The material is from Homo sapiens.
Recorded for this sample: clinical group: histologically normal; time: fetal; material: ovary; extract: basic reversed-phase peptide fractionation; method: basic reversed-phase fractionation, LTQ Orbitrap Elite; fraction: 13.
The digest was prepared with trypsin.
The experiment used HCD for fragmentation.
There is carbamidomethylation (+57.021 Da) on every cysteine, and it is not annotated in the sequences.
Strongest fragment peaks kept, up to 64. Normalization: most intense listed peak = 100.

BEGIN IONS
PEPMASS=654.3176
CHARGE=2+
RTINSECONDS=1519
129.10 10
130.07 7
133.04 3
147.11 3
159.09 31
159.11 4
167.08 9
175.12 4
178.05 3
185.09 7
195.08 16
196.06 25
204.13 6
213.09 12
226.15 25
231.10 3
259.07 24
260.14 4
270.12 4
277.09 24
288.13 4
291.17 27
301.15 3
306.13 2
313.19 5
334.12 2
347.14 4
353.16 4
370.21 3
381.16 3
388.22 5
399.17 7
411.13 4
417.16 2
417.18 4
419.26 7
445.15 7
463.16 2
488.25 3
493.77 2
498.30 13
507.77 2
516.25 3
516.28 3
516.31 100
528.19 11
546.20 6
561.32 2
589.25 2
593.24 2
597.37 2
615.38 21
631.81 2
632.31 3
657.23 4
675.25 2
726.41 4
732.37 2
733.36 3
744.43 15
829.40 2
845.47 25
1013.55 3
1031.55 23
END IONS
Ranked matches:
1. EM(+15.99)WTEVPKSGK | near certain
PTMs: oxidation on M2
Intensity explained: 76%
Bonds covered: 9 of 10
Protein: Small nuclear ribonucleoprotein Sm D2 (SNRPD2, P62316)
Residues whose order the peaks leave open: E1-M2
Labelled peaks: 516.31 y5, 159.09 W immonium, 291.17 y3, 845.47 y8, 226.15 internal-PK, 277.09 b2, 259.07 b2-18, 1031.55 y9, 615.38 y6, 744.43 y7, 498.30 y5-18, 213.09 b2-64, 129.10 y1-18, 399.17 b3-64, 445.15 b3-18, 419.26 y4, 546.20 b4-18, 204.13 y2, 313.19 internal-PKS, 726.41 y7-18, 270.12 internal-WT-18, 288.13 internal-WT, 417.18 internal-WTE, 260.14 internal-WT-28, 231.10 internal-TE, 147.11 y1, 516.25 internal-WTEV, 516.28 y9^2+, 370.21 internal-PKSG, 1013.55 y9-18, 675.25 b5-18, 334.12 internal-M(+15.99)W, 463.16 b3, 306.13 internal-M(+15.99)W-28, 507.77 y9-17^2+, 597.37 y6-18